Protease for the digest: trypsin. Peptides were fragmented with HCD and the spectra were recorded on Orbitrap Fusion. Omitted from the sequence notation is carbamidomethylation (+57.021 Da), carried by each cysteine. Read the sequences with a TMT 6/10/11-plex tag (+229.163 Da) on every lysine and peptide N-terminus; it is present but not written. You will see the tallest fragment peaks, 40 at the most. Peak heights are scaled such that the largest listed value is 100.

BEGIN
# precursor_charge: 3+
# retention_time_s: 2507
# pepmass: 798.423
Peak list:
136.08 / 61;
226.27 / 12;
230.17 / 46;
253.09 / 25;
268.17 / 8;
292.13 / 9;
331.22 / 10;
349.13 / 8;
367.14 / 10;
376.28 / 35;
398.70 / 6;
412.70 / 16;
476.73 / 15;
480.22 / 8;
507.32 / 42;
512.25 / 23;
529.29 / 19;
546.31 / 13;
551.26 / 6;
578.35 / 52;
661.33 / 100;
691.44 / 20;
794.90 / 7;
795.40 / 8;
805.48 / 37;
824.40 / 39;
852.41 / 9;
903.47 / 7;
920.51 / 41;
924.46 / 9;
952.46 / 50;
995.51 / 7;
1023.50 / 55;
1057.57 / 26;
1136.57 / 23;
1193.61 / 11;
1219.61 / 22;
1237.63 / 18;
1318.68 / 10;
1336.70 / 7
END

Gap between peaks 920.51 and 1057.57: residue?
Here the gap is 137.06, a match for histidine (H) with its residue mass of 137.06.

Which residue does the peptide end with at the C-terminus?
Lysine, K.

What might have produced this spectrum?
TSQDYQALTVHDNLAMK, probability 99%

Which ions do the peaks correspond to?
136.08  immonium Y
230.17  cleaved tag
253.09  HD internal
292.13  YQ internal
331.22  b1
367.14  HDN internal
376.28  y1
480.22  HDNL internal
507.32  y2
529.29  y7 2+
546.31  b3
578.35  y3
661.33  b4
691.44  y4
794.90  b12 2+
795.40  b12 2+ iso1
805.48  y5
824.40  b5
920.51  y6
924.46  a6
952.46  b6
1023.50  b7
1057.57  y7
1136.57  b8
1219.61  b9-H2O
1237.63  b9
1318.68  b10-H2O
1336.70  b10

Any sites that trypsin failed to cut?
No missed cleavages.

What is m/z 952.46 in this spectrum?
What appears at m/z 952.46 is b6, namely the first 6 residues (TSQDYQ), charge 1+.

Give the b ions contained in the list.
b1, b3, b4, b5, b6, b7, b8, b9, b10 and b12.

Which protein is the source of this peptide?
Condensin complex subunit 3 (NCAPG, Q9BPX3), residues 817 to 833.